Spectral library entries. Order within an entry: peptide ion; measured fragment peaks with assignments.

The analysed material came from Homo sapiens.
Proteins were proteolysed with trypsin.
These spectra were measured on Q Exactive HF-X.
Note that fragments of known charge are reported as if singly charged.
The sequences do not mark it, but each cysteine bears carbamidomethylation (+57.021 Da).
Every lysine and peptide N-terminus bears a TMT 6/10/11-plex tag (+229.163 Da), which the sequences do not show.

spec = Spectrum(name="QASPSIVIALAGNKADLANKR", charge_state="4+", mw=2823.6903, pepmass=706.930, mz=np.array([101.071, 102.055, 110.072, 112.087, 120.081, 136.076, 155.126, 156.124, 157.134, 158.093, 159.092, 167.082, 173.150, 175.119, 176.160, 185.093, 185.129, 185.165, 186.154, 188.160, 201.124, 212.104, 213.160, 227.103, 230.171, 248.182, 313.245, 324.155, 329.240, 330.234, 330.271, 358.230, 376.277, 386.261, 429.267, 449.194, 457.298, 498.289, 516.300, 529.220, 546.247, 595.344, 603.268, 621.346, 647.295, 672.390, 682.375, 700.385, 758.406, 785.474, 795.458, 813.470, 830.543, 859.531, 871.490, 898.651, 912.538, 969.725, 970.554, 997.720, 1025.621, 1083.638, 1096.657, 1106.785, 1134.780, 1151.692, 1248.747, 1424.877, 1459.845, 1487.908, 1503.875, 1527.908, 1544.933, 1571.924, 1598.948, 1615.970, 1642.965, 1643.982, 1712.026, 1729.054, 1759.056, 1783.066, 1800.092, 1896.156, 1913.177, 1995.176, 2012.246, 2015.126, 2235.393, 2328.459, 2449.489, 2623.530, 2668.583, 2780.651, 2807.713, 2824.697, 2892.791, 2920.783, 2994.784, 3148.901]), intensity=np.array([4, 5, 41, 4, 17, 17, 7, 6, 7, 4, 4, 5, 8, 33, 5, 6, 8, 5, 4, 4, 7, 4, 7, 6, 100, 17, 4, 4, 4, 4, 4, 16, 12, 5, 12, 4, 9, 6, 38, 5, 38, 6, 4, 12, 14, 7, 45, 65, 19, 19, 28, 81, 72, 6, 6, 13, 67, 5, 5, 15, 8, 5, 5, 12, 22, 5, 14, 4, 5, 5, 5, 7, 41, 4, 6, 64, 4, 6, 7, 63, 6, 12, 83, 6, 60, 9, 28, 5, 14, 5, 4, 5, 28, 21, 5, 31, 4, 6, 6, 25]), assignment=["Q immonium", "", "", "R-NH3 immonium", "", "", "", "", "IA-CO internal", "y1-NH3", "", "SP-H2O internal", "", "y1", "", "SP internal", "IA internal", "IV-CO internal", "", "", "SI internal", "", "IV internal", "", "cleaved tag", "", "", "", "", "a1", "", "b1", "", "", "b2", "", "", "b3-H2O", "b3", "", "", "b4-H2O", "", "", "", "a5", "b5-H2O", "b5", "", "a6", "b6-H2O", "b6", "y5", "", "", "", "b7", "", "", "", "b8", "", "b9", "", "", "", "", "", "", "y9", "", "y10-NH3", "y10", "", "y11-NH3", "y11", "", "", "y12-NH3", "y12", "", "y13-NH3", "y13", "y14-NH3", "y14", "b16", "y15", "", "", "", "y20-H2O", "", "", "", "", "prec", "", "", "", ""])
Probability correct: 99%

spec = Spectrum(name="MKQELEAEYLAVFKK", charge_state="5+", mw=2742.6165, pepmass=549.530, mz=np.array([102.055, 110.072, 112.076, 119.049, 120.081, 136.076, 143.118, 157.134, 159.092, 173.150, 185.129, 201.088, 214.347, 230.171, 249.161, 277.155, 330.271, 361.212, 376.277, 386.262, 473.329, 489.360, 499.320, 505.335, 508.324, 515.303, 576.408, 634.342, 675.441, 718.470, 723.478, 725.487, 726.487, 733.536, 818.534, 821.546, 822.549, 824.555, 825.557, 846.529, 880.604, 893.586, 947.577, 975.572, 979.673, 1005.666, 1008.678, 1013.630, 1050.711, 1060.575, 1060.661, 1080.673, 1088.657, 1098.585, 1134.621, 1163.795, 1171.740, 1189.705, 1217.700, 1242.733, 1260.741, 1262.658, 1270.724, 1288.737, 1326.859, 1372.781, 1389.785, 1399.769, 1417.780, 1455.901, 1534.839, 1552.849, 1563.833, 1580.845, 1693.929]), intensity=np.array([9, 2, 1, 3, 7, 51, 3, 2, 2, 1, 2, 3, 2, 18, 3, 2, 1, 1, 12, 1, 2, 1, 1, 1, 1, 2, 2, 1, 2, 4, 3, 2, 3, 11, 2, 1, 3, 1, 2, 7, 44, 16, 8, 40, 47, 2, 4, 2, 100, 2, 7, 7, 27, 1, 2, 33, 1, 15, 81, 2, 5, 4, 2, 54, 13, 1, 19, 2, 100, 2, 2, 6, 2, 19, 1]), assignment=["E immonium", "", "", "", "F immonium", "Y immonium", "", "LA-CO internal", "", "", "LA internal", "EA internal", "", "cleaved tag", "YL-CO internal", "YL internal", "", "b1", "y1", "", "", "", "", "FK internal", "", "", "", "", "AVFK internal", "b2", "", "", "", "y2", "a3", "", "", "", "", "b3", "y3", "", "a4", "b4", "y4", "", "", "", "y5", "", "a5", "", "b5", "", "", "y6", "", "a6", "b6", "", "a7", "", "b7-H2O", "b7", "y7", "", "a8", "b8-H2O", "b8", "y8", "", "a9", "", "b9", "b10"])
Probability correct: 99%

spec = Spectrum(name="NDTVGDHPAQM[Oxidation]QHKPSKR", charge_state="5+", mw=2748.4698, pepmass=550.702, mz=np.array([101.071, 107.019, 110.071, 112.087, 119.562, 136.076, 155.126, 167.056, 169.097, 175.119, 190.061, 209.190, 215.840, 221.085, 225.044, 225.099, 226.043, 230.171, 236.067, 239.095, 240.095, 249.132, 256.146, 292.105, 293.613, 297.156, 299.061, 301.574, 310.116, 320.694, 326.489, 330.270, 344.213, 358.230, 370.122, 425.070, 459.241, 470.738, 474.114, 481.133, 484.736, 485.237, 497.765, 535.522, 537.865, 538.103, 538.303, 538.503, 545.329, 560.289, 589.336, 590.005, 597.882, 629.089, 629.345, 659.357, 671.378, 676.715, 689.907, 697.717, 699.436, 702.934, 716.381, 716.463, 733.932, 747.422, 748.934, 769.410, 775.470, 810.992, 831.406, 860.521, 952.140, 1210.779, 1286.991, 1421.881, 1460.784, 1476.093, 1550.943, 1560.902, 1565.770, 1620.970, 1650.968, 1718.027, 1783.025, 2136.179, 2607.676]), intensity=np.array([2, 1, 55, 2, 1, 1, 2, 3, 3, 10, 1, 1, 15, 5, 5, 3, 2, 27, 2, 13, 5, 3, 2, 2, 1, 3, 7, 1, 3, 1, 1, 2, 3, 1, 2, 4, 15, 4, 2, 4, 3, 4, 2, 2, 2, 10, 7, 2, 3, 10, 3, 2, 2, 1, 3, 6, 2, 1, 1, 2, 3, 2, 3, 5, 2, 2, 2, 1, 2, 2, 33, 3, 2, 6, 2, 5, 2, 2, 5, 8, 2, 23, 28, 100, 12, 11, 2]), assignment=["Q immonium", "", "H immonium", "R-NH3 immonium", "", "", "", "", "", "y1", "", "", "", "", "", "", "", "cleaved tag", "", "", "", "", "", "", "", "PAQ internal", "", "", "GDH internal", "", "", "", "b1", "", "", "", "b2", "", "", "", "b7²⁺", "b7²⁺+i", "", "", "", "", "", "", "", "b3", "", "", "", "", "", "b4", "", "", "", "y14³⁺", "y4-NH3", "", "b5", "y4", "", "", "", "", "", "", "b6", "", "", "y6", "", "y8-CH4SO", "", "", "", "", "", "y10-CH4SO", "", "y11-CH4SO", "", "", ""])
Probability correct: 99%

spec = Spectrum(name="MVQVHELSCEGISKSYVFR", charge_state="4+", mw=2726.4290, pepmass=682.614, mz=np.array([101.071, 102.055, 110.072, 112.087, 120.081, 133.043, 136.076, 155.126, 156.124, 158.093, 158.130, 158.137, 159.092, 173.129, 173.150, 175.120, 176.160, 181.109, 183.113, 186.154, 188.160, 195.088, 197.130, 201.124, 209.140, 215.140, 221.129, 225.099, 229.168, 230.171, 239.115, 248.182, 249.100, 252.110, 267.110, 313.245, 322.189, 345.199, 358.230, 361.212, 376.277, 432.240, 452.227, 460.281, 516.299, 520.331, 537.281, 580.359, 588.341, 598.367, 629.385, 635.358, 636.350, 648.373, 659.416, 665.407, 687.410, 695.407, 700.424, 707.387, 734.430, 780.496, 796.473, 808.490, 808.496, 815.450, 824.468, 844.452, 857.787, 859.116, 885.497, 907.562, 925.522, 928.510, 946.567, 953.511, 958.489, 975.485, 1066.602, 1088.575, 1115.649, 1202.618, 1285.757, 1339.678, 1415.796, 1424.857, 1572.863, 1574.828, 1612.951, 1661.859, 1774.944, 1885.994, 1903.989, 1934.161, 2042.067, 2046.230, 2571.327, 2710.444, 2727.463, 2727.638]), intensity=np.array([7, 8, 100, 4, 30, 8, 21, 4, 4, 6, 2, 3, 4, 2, 5, 31, 4, 2, 3, 2, 4, 3, 2, 3, 3, 4, 3, 3, 2, 61, 3, 23, 2, 3, 5, 3, 4, 2, 4, 5, 15, 3, 4, 10, 6, 3, 8, 4, 39, 2, 6, 5, 11, 10, 5, 3, 34, 13, 4, 9, 5, 5, 11, 7, 2, 10, 22, 8, 3, 3, 2, 8, 3, 3, 2, 17, 4, 4, 3, 3, 6, 5, 8, 3, 6, 3, 2, 8, 4, 18, 17, 4, 13, 3, 3, 12, 7, 2, 17, 8]), assignment=["Q immonium", "E immonium", "H immonium", "R-NH3 immonium", "F immonium", "C(cam) immonium", "Y immonium", "", "", "y1-NH3", "", "", "", "LS-CO internal", "", "y1", "", "", "LS-H2O internal", "", "", "", "", "LS internal", "", "", "", "", "", "cleaved tag", "HE-CO internal", "", "HE-H2O internal", "", "HE internal", "", "y2", "", "", "b1", "", "", "", "b2", "", "", "", "", "b3", "", "", "", "", "", "a4", "", "b4", "", "", "", "", "", "a5", "", "", "", "b5", "", "", "", "", "", "a6", "", "", "b6", "", "", "b7", "", "y7", "", "y9", "", "", "", "", "y11", "", "y12", "y13", "", "y14", "", "", "", "", "", "prec", ""])
Probability correct: 99%

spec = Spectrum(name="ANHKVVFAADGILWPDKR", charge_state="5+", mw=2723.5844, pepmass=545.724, mz=np.array([110.071, 112.087, 115.087, 120.081, 136.076, 141.103, 143.082, 143.118, 159.092, 171.150, 173.150, 175.119, 191.118, 219.113, 219.150, 229.167, 230.171, 244.093, 247.145, 248.181, 272.176, 286.140, 300.171, 301.208, 303.526, 311.172, 313.245, 315.131, 329.183, 330.271, 357.178, 375.251, 376.276, 377.259, 387.256, 400.220, 415.251, 454.787, 474.333, 489.360, 507.288, 514.301, 515.352, 524.316, 532.378, 535.284, 552.311, 569.339, 588.358, 684.427, 698.441, 727.432, 740.988, 744.458, 859.418, 881.574, 892.543, 909.569, 913.514, 930.538, 980.643, 1008.637, 1043.541, 1043.622, 1056.603, 1059.612, 1079.711, 1090.658, 1107.707, 1156.709, 1213.729, 1226.782, 1242.672, 1254.776, 1325.814, 1328.754, 1399.793, 1470.829, 1477.950, 1481.954, 1511.881, 1568.900, 1617.901, 1716.974]), intensity=np.array([24, 1, 2, 15, 2, 2, 1, 2, 7, 1, 1, 7, 2, 3, 1, 2, 62, 2, 1, 3, 1, 3, 1, 2, 2, 1, 6, 1, 1, 10, 2, 2, 10, 3, 2, 1, 23, 1, 1, 1, 2, 2, 2, 29, 37, 4, 36, 2, 2, 2, 1, 4, 2, 13, 1, 18, 5, 100, 1, 12, 17, 50, 2, 16, 2, 1, 11, 7, 20, 2, 21, 3, 1, 7, 4, 10, 8, 6, 3, 2, 3, 3, 5, 1]), assignment=["H immonium", "R-NH3 immonium", "AA-CO internal", "F immonium", "", "", "AA internal", "", "W immonium", "", "", "y1", "FA-CO internal", "FA internal", "VF-CO internal", "", "cleaved tag", "ADG internal", "VF internal", "", "LW-CO internal", "DGI internal", "LW internal", "b1", "", "", "", "AADG internal", "", "", "ADGI internal", "", "", "", "a2", "", "b2", "", "", "", "", "", "y2-NH3", "a3", "y2", "b3-NH3", "b3", "", "", "", "", "y4-NH3", "", "y4", "", "a4", "b4-NH3", "b4", "y5-NH3", "y5", "a5", "b5", "", "y6", "", "", "a6", "", "b6", "y7", "y8", "a7", "", "b7", "b8", "y9", "y10", "y11", "", "", "b10", "b11", "y12", "y13"])
Probability correct: 99%